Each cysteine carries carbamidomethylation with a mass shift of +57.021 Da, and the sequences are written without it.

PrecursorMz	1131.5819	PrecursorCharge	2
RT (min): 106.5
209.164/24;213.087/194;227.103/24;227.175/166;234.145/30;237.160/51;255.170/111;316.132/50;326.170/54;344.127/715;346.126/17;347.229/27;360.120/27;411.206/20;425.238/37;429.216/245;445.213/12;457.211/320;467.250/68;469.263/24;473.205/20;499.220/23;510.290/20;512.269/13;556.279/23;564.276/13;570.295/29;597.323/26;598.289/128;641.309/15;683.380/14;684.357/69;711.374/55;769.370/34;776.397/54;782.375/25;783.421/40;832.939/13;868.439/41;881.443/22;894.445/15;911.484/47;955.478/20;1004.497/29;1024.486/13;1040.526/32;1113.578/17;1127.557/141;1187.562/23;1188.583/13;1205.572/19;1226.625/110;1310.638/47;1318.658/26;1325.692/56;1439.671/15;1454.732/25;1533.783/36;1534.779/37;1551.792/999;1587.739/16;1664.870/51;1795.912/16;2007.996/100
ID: [+42.0106]-LVPDMIPEVVSEQVSSYLSK
Estimated probability: 85%
Modifications: acetylation on the N-terminus | Elemental formula: C101H164N22O34S | Monoisotopic mass: 2261.1501 Da | Explained intensity: 83% | Cleavages seen: 16 of 19 | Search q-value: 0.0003 | From protein: Cytosolic non-specific dipeptidase (Cndp2, Q9D1A2) | Taxon: Mus musculus | Observed mass: 2261.149 Da | Residues the ladder does not order: L1-V2, P3-D4, S19-K20
Peak identities:
234.145: y(2)
347.229: y(3)
510.290: y(4)
597.323: y(5)
684.357: y(6)
783.421: y(7)
911.484: y(8)
1040.526: y(9)
1127.557: y(10)
564.276: y(10)++
1226.625: y(11)
1325.692: y(12)
1454.732: y(13)
1551.792: y(14)
776.397: y(14)++
1664.870: y(15)
832.939: y(15)++
1795.912: y(16)
2007.996: y(18)
1004.497: y(18)++
255.170: b(2)
467.250: b(4)
598.289: b(5)
711.374: b(6)
1533.783: y(14)-H2O
237.160: b(2)-H2O
227.175: a(2)
570.295: a(5)
683.380: a(6)
213.087: int. PD
227.103: int. PE
326.170: int. PEV
344.127: int. PDM
425.238: int. PEVV
457.211: int. PDMI
512.269: int. PEVVS
641.309: int. PEVVSE
1534.779: y(14)-H2O 13C

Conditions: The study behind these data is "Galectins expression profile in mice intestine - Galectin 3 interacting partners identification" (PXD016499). Sampled organism(s): Mus musculus. Sample conditions: strain: C57BL/6; material: jejunum enterocytes. Proteins were digested with trypsin. Method used for fragmentation: HCD.